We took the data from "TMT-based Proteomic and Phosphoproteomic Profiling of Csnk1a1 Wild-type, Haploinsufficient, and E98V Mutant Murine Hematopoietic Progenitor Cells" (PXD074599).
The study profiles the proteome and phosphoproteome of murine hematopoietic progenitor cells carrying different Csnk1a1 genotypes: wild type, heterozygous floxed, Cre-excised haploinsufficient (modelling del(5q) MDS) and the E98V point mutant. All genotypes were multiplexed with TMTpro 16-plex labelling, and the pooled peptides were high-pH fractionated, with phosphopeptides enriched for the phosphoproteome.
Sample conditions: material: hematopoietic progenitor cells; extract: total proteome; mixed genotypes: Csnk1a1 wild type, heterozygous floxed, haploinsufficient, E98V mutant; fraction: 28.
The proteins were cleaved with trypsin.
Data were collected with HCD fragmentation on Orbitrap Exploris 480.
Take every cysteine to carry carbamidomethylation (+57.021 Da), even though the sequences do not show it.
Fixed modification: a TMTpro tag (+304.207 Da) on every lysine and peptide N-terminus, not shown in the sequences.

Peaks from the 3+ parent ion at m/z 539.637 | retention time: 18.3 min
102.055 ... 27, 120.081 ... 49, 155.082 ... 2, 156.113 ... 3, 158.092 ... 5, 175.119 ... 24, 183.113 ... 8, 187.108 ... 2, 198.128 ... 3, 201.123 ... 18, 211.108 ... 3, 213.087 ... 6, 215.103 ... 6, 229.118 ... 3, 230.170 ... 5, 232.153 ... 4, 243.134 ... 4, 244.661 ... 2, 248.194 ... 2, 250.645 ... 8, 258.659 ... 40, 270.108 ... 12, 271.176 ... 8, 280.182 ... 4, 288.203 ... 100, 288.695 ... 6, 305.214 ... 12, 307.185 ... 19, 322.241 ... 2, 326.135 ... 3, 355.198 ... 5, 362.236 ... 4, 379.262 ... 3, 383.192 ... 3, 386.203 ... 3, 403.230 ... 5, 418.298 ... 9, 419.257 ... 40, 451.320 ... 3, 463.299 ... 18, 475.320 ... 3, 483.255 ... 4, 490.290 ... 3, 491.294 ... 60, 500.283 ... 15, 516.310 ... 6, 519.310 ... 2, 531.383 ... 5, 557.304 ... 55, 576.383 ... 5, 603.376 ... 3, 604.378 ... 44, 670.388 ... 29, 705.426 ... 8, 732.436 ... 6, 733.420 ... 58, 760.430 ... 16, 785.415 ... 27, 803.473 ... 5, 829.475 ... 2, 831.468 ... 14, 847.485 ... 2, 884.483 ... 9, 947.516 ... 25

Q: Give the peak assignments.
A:
  175.119 y1
  288.203 y2
  403.230 y3
  500.283 y4
  250.645 y4^2
  557.304 y5
  670.388 y6
  785.415 y7
  884.483 y8
  491.294 b1
  604.378 b2
  733.420 b3
  947.516 b5
  158.092 y1-NH3
  271.176 y2-NH3
  386.203 y3-NH3
  483.255 y4-NH3
  463.299 a1
  576.383 a2
  705.426 a3
  155.082 internal GP
  187.108 internal VD-CO
  201.123 internal EV-CO
  211.108 internal EV-H2O
  213.087 internal PD
  215.103 internal VD
  229.118 internal EV
  243.134 internal LE
  270.108 internal GPD
  383.192 internal DIGP
  102.055 imm(E)
  305.214 intact tag

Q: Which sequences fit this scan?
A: {"WLEVDIGPDIR": 0.99}